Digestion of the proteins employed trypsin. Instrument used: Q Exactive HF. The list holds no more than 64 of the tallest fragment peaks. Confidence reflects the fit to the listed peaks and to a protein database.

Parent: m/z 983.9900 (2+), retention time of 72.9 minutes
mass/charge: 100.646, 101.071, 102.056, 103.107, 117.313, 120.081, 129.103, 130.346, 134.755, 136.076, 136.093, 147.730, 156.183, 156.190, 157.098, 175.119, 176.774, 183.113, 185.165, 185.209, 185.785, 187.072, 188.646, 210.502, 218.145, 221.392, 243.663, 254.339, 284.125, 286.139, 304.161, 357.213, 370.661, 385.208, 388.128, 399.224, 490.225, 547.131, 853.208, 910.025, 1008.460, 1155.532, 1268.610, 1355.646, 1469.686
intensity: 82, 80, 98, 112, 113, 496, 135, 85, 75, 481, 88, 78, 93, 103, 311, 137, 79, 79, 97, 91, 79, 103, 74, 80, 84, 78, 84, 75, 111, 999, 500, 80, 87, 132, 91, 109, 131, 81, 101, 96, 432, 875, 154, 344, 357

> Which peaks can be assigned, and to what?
{"102.056": "immonium E", "120.081": "immonium F", "129.103": "a2", "157.098": "b2", "175.119": "y1", "187.072": "int(GE)", "286.139": "b3", "304.161": "y2", "357.213": "a4", "385.208": "b4", "399.224": "int(GEVL)", "490.225": "y4", "1008.460": "y8", "1155.532": "y9", "1268.610": "y10", "1355.646": "y11", "1469.686": "y12"}

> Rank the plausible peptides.
VGEVLNSIFFELEADER
Chance of being right: 0.99

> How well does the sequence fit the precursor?
-1.5 ppm, based on a calculated m/z of 983.9915.

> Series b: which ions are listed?
b2, b3 and b4.